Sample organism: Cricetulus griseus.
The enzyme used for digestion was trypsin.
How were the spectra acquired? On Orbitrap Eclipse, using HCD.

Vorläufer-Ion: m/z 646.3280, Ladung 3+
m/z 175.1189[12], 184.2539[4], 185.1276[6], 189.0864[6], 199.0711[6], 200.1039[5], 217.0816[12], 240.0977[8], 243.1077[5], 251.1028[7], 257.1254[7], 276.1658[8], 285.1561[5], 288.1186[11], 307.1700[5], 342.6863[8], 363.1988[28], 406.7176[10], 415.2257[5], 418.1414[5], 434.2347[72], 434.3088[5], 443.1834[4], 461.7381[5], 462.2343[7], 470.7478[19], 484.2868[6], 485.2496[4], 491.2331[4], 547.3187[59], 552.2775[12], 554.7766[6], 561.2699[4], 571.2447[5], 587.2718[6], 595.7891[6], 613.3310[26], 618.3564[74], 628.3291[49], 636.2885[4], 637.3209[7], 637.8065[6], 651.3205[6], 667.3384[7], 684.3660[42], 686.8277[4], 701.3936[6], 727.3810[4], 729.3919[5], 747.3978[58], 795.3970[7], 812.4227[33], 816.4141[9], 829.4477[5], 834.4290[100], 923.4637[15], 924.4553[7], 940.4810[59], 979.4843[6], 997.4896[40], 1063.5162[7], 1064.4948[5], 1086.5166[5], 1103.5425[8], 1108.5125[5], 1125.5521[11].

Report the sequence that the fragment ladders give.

The neutral mass is 1935.962 Da for the 3+ precursor at m/z 646.3280.

The y-ion series, read from the C-terminus, with a start of 19.018 (water plus a proton):
y1 175.1189: +156.1011 = R
y2 276.1658: +101.0469 = T
y3 363.1988: +87.0330 = S
y4 434.2347: +71.0359 = A
y5 547.3187: +113.0840 = L/I
y6 618.3564: +71.0377 = A
y7 747.3978: +129.0414 = E
y8 834.4290: +87.0312 = S
y9 997.4896: +163.0606 = Y
y10 1125.5521: +128.0625 = Q
Last y ion to MH+: 811.42 = a gap, not read here

b series, reading in from the N-terminus, initial value a proton (1.007):
b? 484.2868: +483.2795 = a gap, not read here
b? 613.3310: +129.0442 = E
b? 684.3660: +71.0350 = A
b? 812.4227: +128.0567 = Q
b? 940.4810: +128.0583 = Q
b? 1103.5425: +163.0615 = Y

The steps fix (483.2795 Da)EAQQYSEALASTR, where a mass stands for residues that they leave open. L = Leu or Ile.

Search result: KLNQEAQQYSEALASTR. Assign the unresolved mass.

- KLNQ: calculated 483.281, observed 483.2795
The whole peptide comes to 1935.965 Da, against 1935.962 measured.

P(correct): 99%
Annotated peaks: 175.1189 -> y1 | 276.1658 -> y2 | 363.1988 -> y3 | 434.2347 -> y4 | 547.3187 -> y5 | 618.3564 -> y6 | 747.3978 -> y7 | 834.4290 -> y8 | 997.4896 -> y9 | 1125.5521 -> y10 | 484.2868 -> b4 | 613.3310 -> b5 | 307.1700 -> b5++ | 684.3660 -> b6 | 342.6863 -> b6++ | 812.4227 -> b7 | 406.7176 -> b7++ | 940.4810 -> b8 | 470.7478 -> b8++ | 1103.5425 -> b9 | 552.2775 -> b9++ | 595.7891 -> b10++ | 729.3919 -> y7-H2O | 816.4141 -> y8-H2O | 979.4843 -> y9-H2O | 1108.5125 -> y10-NH3 | 667.3384 -> b6-NH3 | 795.3970 -> b7-NH3 | 923.4637 -> b8-NH3 | 461.7381 -> b8-H2O++ | 462.2343 -> b8-NH3++ | 1086.5166 -> b9-NH3 | 587.2718 -> b10-NH3++ | 686.8277 -> b12-H2O++ | 185.1276 -> int AL | 189.0864 -> int ST | 199.0711 -> int SE-H2O | 200.1039 -> int AQ | 217.0816 -> int SE | 243.1077 -> int NQ | 251.1028 -> int YS | 257.1254 -> int QQ | 288.1186 -> int SEA